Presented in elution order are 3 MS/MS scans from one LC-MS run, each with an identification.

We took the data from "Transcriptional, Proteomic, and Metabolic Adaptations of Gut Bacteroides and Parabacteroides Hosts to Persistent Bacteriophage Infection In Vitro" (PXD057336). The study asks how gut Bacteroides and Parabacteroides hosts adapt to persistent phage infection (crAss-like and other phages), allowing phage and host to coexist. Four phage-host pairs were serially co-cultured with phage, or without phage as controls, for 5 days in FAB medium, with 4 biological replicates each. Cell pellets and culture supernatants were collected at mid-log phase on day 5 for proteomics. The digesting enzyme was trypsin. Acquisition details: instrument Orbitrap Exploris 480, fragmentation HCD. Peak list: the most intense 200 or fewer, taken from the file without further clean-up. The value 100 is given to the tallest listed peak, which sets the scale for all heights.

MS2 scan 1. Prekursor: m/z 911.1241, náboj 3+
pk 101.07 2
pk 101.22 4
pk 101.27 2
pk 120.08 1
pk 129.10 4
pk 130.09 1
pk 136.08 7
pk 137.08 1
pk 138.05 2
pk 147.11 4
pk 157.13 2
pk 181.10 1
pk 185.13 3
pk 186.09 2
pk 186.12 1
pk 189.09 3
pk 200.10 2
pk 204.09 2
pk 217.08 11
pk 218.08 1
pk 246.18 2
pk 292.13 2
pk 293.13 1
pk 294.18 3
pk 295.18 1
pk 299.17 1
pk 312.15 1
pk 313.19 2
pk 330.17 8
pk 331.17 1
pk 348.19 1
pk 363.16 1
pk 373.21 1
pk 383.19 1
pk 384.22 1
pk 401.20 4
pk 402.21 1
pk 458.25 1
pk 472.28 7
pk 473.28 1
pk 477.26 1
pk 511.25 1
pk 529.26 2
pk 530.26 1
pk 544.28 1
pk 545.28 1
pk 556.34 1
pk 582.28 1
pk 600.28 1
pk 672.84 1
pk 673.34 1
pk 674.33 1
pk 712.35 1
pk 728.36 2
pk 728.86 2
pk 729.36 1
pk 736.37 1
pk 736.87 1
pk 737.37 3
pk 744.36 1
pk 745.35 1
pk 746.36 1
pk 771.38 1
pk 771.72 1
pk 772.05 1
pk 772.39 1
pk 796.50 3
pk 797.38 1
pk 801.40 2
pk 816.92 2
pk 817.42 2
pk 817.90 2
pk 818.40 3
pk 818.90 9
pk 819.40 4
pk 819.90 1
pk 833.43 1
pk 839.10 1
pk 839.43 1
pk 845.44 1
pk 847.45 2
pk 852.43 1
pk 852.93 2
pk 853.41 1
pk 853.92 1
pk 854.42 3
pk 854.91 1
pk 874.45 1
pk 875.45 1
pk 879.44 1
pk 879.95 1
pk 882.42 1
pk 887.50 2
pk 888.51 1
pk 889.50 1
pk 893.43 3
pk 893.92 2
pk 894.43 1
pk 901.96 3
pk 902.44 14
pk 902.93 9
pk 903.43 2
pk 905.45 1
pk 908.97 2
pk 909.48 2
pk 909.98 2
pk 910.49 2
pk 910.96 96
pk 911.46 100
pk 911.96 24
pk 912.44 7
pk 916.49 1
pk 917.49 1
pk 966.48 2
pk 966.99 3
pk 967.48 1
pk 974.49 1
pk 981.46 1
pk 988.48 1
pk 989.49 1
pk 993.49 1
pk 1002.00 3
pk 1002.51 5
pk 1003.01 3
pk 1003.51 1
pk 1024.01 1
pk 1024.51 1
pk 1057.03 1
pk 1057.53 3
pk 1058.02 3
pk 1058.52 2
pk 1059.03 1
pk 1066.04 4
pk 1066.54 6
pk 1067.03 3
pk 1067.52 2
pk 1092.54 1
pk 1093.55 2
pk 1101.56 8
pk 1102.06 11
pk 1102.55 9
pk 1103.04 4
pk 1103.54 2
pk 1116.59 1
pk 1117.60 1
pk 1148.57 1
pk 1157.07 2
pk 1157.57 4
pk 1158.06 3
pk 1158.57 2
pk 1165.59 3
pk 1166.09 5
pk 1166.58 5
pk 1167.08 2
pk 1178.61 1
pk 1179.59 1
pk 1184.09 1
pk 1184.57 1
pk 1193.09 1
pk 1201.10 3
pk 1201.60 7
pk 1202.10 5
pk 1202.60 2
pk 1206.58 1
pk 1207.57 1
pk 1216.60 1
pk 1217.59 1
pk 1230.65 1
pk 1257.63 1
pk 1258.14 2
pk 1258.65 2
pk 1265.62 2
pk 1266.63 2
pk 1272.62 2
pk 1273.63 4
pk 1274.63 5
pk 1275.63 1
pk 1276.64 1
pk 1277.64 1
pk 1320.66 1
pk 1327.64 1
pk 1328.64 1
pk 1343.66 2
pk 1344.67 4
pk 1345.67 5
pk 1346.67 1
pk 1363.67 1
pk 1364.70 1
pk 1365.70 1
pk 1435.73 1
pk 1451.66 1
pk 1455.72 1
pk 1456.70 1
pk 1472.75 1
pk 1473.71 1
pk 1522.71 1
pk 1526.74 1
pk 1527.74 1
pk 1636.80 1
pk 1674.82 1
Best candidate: SELAQAQADLANC[+57.0215]KNSLANMKPEVK via the M+1 peak (confidence 98%)
Precursor neutral mass: 2730.350 Da (M+1 peak)
Fragment ions:
101.07 → immonium Q
129.10 → y1-H2O
130.09 → y1-NH3
147.11 → y1
189.09 → a2
217.08 → b2
218.08 → b2 13C
246.18 → y2
299.17 → int LAN
312.15 → b3-H2O
313.19 → int LAQ
330.17 → b3
331.17 → b3 13C
373.21 → a4
383.19 → b4-H2O
401.20 → b4
402.21 → b4 13C
472.28 → y4
473.28 → y4 13C
511.25 → b5-H2O
529.26 → b5
582.28 → b6-H2O
728.36 → b7
729.36 → b7 13C
816.92 → y14^2+
817.42 → y14^2+ 13C
852.43 → y15^2+
852.93 → y15^2+ 13C
908.97 → y16^2+
909.48 → y16^2+ 13C
909.98 → y16^2+ 13C2
916.49 → y8
917.49 → y8 13C
966.48 → y17^2+
966.99 → y17^2+ 13C
967.48 → y17^2+ 13C2
993.49 → y18-NH3^2+
1002.00 → y18^2+
1002.51 → y18^2+ 13C
1003.01 → y18^2+ 13C2
1003.51 → y18^2+ 13C3
1057.03 → y19-H2O^2+
1057.53 → y19-NH3^2+
1058.02 → y19-NH3^2+ 13C
1058.52 → y19-NH3^2+ 13C2
1059.03 → y19-NH3^2+ 13C3
1066.04 → y19^2+
1066.54 → y19^2+ 13C
1092.54 → y20-H2O^2+
1101.56 → y20^2+
1102.06 → y20^2+ 13C
1102.55 → y20^2+ 13C2
1116.59 → y10
1117.60 → y10 13C
1157.07 → y21-NH3^2+
1157.57 → y21-NH3^2+ 13C
1158.06 → y21-NH3^2+ 13C2
1158.57 → y21-NH3^2+ 13C3
1165.59 → y21^2+
1166.09 → y21^2+ 13C
1166.58 → y21^2+ 13C2
1167.08 → y21^2+ 13C3
1201.10 → y22^2+
1201.60 → y22^2+ 13C
1202.10 → y22^2+ 13C2
1202.60 → y22^2+ 13C3
1230.65 → y11

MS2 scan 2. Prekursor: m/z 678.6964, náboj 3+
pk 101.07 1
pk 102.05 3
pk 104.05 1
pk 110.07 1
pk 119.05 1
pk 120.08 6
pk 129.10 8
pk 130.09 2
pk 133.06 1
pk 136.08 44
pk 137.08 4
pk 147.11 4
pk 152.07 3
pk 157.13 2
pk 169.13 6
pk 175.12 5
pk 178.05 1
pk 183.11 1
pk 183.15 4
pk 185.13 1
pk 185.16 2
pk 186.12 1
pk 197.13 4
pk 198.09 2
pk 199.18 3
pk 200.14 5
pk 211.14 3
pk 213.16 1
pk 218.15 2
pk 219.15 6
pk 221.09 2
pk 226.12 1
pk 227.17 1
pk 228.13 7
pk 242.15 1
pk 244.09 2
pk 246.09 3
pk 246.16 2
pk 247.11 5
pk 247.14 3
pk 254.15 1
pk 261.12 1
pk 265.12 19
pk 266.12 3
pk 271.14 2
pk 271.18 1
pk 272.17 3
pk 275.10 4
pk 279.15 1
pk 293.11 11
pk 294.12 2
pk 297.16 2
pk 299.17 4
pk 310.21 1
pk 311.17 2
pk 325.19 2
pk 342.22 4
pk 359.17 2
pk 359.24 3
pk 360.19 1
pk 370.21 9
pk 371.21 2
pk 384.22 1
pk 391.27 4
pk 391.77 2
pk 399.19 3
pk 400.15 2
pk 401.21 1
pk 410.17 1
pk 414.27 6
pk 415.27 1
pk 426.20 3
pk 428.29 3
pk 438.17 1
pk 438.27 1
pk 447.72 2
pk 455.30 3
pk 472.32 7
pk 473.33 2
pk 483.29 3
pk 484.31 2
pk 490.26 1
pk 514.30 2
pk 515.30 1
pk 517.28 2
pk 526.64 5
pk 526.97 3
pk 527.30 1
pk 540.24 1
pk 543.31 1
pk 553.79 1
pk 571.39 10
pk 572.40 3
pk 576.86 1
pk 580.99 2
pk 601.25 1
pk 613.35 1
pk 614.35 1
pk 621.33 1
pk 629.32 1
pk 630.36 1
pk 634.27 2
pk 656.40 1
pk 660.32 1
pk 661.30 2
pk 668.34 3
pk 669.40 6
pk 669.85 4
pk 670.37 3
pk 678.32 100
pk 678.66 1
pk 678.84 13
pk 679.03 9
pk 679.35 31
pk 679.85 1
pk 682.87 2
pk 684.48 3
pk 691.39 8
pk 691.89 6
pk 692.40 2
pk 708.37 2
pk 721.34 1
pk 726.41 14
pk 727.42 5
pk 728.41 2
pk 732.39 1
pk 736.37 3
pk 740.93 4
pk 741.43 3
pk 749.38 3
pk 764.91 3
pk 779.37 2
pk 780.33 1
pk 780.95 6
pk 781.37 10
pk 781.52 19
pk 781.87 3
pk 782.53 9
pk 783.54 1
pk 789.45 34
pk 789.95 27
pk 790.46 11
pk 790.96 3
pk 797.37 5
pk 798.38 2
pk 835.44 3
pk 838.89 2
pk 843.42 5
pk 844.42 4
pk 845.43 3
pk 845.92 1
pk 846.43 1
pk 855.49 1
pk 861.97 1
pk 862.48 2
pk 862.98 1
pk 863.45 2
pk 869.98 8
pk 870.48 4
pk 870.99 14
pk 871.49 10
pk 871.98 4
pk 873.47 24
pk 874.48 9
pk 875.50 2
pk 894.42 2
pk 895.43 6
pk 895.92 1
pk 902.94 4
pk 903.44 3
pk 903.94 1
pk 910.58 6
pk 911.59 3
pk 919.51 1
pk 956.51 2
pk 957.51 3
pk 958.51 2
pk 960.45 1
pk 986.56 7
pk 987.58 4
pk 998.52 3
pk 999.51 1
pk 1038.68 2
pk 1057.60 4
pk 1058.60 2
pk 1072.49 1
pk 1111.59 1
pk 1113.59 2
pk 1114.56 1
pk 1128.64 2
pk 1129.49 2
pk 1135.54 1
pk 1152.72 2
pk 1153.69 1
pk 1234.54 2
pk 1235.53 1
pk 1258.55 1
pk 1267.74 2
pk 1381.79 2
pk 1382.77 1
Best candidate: EYYPVNDNKEPIVLIAR via the M+1 peak (confidence 99%)
Precursor neutral mass: 2033.067 Da (M+1 peak)
Fragment ions:
102.05 → a1
136.08 → immonium Y
137.08 → immonium Y 13C
157.13 → int IA-CO
169.13 → int PV-CO
175.12 → y1
183.15 → int PI-CO
185.13 → int IA
185.16 → int IV-CO
197.13 → int PV
199.18 → int LI-CO
211.14 → int PI
213.16 → int IV
227.17 → int LI
246.16 → y2
261.12 → int YP
265.12 → a2
266.12 → a2 13C
275.10 → b2-H2O
293.11 → b2
294.12 → b2 13C
310.21 → int PIV
311.17 → int PVN
342.22 → y3-NH3
359.24 → y3
360.19 → int YPV
391.27 → y7^2+
391.77 → y7^2+ 13C
426.20 → int PVND
438.17 → b3-H2O
455.30 → y4-NH3
472.32 → y4
473.33 → y4 13C
526.64 → y14^3+
526.97 → y14^3+ 13C
527.30 → y14^3+ 13C2
540.24 → int PVNDN
571.39 → y5
572.40 → y5 13C
576.86 → y10^2+
580.99 → y15^3+
668.34 → int PVNDNK
682.87 → y12-NH3^2+
684.48 → y6
691.39 → y12^2+
691.89 → y12^2+ 13C
692.40 → y12^2+ 13C2
740.93 → y13^2+
741.43 → y13^2+ 13C
780.95 → y14-NH3^2+
781.37 → b13^2+
781.52 → y7
781.87 → b13^2+ 13C
789.45 → y14^2+
789.95 → y14^2+ 13C
790.46 → y14^2+ 13C2
790.96 → y14^2+ 13C3
862.48 → y15-NH3^2+
862.98 → y15-NH3^2+ 13C
870.99 → y15^2+
871.49 → y15^2+ 13C
871.98 → y15^2+ 13C2
910.58 → y8
911.59 → y8 13C
1038.68 → y9
1152.72 → y10
1234.54 → b10-H2O
1235.53 → b10-H2O 13C
1267.74 → y11
1381.79 → y12

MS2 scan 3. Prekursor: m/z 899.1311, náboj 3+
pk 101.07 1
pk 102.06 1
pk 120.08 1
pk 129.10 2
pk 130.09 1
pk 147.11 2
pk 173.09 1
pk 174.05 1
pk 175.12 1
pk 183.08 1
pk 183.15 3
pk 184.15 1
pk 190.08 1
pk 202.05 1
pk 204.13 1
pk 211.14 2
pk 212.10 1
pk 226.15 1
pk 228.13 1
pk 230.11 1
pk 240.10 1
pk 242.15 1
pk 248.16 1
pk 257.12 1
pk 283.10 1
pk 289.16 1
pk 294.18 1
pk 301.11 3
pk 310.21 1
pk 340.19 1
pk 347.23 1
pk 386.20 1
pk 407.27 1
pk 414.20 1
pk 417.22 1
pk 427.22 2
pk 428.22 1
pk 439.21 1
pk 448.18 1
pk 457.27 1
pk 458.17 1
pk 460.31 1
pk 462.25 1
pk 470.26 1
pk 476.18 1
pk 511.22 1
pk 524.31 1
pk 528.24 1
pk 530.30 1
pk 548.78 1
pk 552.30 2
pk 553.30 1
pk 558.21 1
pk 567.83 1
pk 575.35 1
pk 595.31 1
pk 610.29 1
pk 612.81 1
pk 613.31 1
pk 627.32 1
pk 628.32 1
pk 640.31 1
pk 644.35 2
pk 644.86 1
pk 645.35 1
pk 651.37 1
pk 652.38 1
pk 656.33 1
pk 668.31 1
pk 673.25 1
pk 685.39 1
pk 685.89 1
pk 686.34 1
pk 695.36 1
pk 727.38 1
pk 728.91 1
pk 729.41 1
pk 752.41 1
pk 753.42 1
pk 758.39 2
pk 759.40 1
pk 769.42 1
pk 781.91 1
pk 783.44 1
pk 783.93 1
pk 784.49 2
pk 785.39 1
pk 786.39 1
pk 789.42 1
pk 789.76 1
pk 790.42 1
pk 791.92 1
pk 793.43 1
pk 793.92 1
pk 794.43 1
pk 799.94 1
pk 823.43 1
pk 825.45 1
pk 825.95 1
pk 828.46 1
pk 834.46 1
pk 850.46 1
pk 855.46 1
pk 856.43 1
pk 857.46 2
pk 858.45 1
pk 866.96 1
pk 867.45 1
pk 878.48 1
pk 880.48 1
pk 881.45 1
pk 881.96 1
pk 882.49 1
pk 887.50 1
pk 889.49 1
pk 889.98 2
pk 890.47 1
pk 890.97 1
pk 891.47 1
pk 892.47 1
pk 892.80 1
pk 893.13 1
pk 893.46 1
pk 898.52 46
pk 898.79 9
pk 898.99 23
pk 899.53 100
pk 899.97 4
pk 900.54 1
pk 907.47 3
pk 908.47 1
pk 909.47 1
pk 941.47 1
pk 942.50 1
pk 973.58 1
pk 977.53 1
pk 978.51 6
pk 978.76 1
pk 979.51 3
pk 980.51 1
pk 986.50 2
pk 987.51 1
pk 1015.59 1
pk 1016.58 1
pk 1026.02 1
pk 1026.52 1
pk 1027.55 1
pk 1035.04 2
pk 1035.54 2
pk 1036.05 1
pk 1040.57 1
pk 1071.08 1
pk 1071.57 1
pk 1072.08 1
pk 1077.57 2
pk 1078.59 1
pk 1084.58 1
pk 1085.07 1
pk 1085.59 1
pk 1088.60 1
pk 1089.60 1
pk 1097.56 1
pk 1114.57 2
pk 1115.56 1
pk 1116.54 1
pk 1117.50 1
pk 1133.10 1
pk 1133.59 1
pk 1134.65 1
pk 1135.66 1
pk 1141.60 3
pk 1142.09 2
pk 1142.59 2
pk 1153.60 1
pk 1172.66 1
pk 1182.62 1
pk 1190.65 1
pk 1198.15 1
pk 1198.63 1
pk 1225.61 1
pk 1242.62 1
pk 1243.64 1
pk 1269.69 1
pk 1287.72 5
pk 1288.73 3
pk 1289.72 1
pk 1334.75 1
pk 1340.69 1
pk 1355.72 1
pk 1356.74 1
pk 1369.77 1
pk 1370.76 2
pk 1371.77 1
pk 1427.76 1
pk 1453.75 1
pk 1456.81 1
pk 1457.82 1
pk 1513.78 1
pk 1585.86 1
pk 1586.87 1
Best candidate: N[+0.9840]GQINVDAQKISALQQEVNNLQNR (confidence 95%)
Precursor neutral mass: 2694.371 Da
Fragment ions:
101.07 → immonium Q
102.06 → immonium E
175.12 → y1
283.10 → b3-H2O
289.16 → y2
301.11 → b3
386.20 → a4
414.20 → b4
417.22 → y3
511.22 → b5-NH3
528.24 → b5
530.30 → y4
548.78 → y9-H2O^2+
610.29 → b6-NH3
612.81 → y10-H2O^2+
613.31 → y10-NH3^2+
627.32 → b6
628.32 → b6 13C
644.35 → y5
645.35 → y5 13C
727.38 → b14^2+
758.39 → y6
855.46 → b16^2+
857.46 → y7
977.53 → y17^2+
986.50 → y8
1026.02 → y18-H2O^2+
1026.52 → b19^2+
1035.04 → y18^2+
1035.54 → y18^2+ 13C
1036.05 → y18^2+ 13C2
1084.58 → y19^2+
1097.56 → y9-NH3
1114.57 → y9
1115.56 → y9 13C
1133.10 → y20-NH3^2+
1141.60 → y20^2+
1142.09 → y20^2+ 13C
1142.59 → y20^2+ 13C2
1182.62 → b11
1198.15 → y21^2+
1225.61 → y10-NH3
1242.62 → y10
1243.64 → y10 13C
1340.69 → b13
1355.72 → y11
1453.75 → b14
1513.78 → y13